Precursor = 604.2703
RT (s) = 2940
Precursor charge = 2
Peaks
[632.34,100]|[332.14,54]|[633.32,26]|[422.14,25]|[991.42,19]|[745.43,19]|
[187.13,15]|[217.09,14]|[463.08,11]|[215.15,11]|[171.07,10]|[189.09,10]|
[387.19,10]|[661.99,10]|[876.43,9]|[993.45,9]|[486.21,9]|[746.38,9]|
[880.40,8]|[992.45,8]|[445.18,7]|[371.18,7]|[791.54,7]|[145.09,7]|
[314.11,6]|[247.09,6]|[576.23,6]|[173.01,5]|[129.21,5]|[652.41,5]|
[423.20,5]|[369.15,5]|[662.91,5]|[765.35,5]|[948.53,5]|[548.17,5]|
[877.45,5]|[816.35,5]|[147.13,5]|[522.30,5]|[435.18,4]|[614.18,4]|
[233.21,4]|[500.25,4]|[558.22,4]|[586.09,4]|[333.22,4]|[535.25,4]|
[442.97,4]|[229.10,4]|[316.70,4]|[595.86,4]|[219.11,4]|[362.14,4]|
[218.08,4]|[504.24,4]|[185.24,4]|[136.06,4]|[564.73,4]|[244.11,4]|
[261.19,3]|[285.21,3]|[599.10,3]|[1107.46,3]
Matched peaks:
mz,ion
147.13,y1
189.09,a2
217.09,b2
244.11,y2-H2O
314.11,b3-H2O
316.70,y5(2+)
332.14,b3
422.14,y3
423.20,y3 13C
435.18,a4
445.18,b4-H2O
463.08,b4
535.25,y4
558.22,b5-H2O
576.23,b5
632.34,y5
633.32,y5 13C
745.43,y6
746.38,y6 13C
876.43,y7
877.45,y7 13C
991.42,y8
992.45,y8 13C
Proposed peptide: TDDMLPIC[+57.0215]DK - 0.99
Modified residues: carbamidomethylation on C8; Calculated mass: 1206.5261 Da; Precursor neutral mass: 1206.526 Da; Order not shown by the fragments: T1-D2, C8-D9

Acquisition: The digest was prepared with trypsin. Instrument: Orbitrap Fusion, HCD. Low-resolution MS/MS; allow 0.5 m/z on fragment masses.